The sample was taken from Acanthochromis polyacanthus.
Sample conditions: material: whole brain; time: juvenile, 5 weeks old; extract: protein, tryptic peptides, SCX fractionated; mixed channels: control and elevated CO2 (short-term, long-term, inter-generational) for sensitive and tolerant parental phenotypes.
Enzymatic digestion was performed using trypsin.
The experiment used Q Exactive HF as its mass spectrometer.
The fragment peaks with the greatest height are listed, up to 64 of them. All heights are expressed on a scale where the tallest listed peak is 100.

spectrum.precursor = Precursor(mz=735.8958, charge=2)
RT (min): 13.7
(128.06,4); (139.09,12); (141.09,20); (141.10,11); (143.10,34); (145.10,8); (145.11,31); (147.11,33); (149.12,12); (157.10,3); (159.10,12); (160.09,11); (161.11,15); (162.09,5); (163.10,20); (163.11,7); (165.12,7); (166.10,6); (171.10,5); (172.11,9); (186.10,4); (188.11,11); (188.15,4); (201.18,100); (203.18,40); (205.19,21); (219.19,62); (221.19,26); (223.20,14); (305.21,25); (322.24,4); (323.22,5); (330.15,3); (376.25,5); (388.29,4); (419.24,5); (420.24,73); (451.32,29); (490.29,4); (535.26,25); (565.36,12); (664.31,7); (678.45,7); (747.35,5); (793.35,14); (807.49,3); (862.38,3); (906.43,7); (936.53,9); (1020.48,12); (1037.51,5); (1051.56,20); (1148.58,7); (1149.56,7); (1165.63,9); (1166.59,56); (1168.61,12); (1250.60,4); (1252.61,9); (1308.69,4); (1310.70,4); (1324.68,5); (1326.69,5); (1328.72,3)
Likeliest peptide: [+304.2054]-N[+0.9840]DEELNK[+304.2054] [0.99]
Mods: an iTRAQ 8-plex tag on the N-terminus, deamidation on N1 and an iTRAQ 8-plex tag on K7
Formula: C48[13C]14H103N15[15N]2O23
Matched intensity: 25%
Bond coverage: 6 of 6
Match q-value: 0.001
Peak assignments: 305.21 [cleaved tag], 420.24 [b1], 451.32 [y1], 535.26 [b2], 565.36 [y2], 664.31 [b3], 678.45 [y3], 793.35 [b4], 807.49 [y4], 906.43 [b5], 936.53 [y5], 1020.48 [b6], 1051.56 [y6]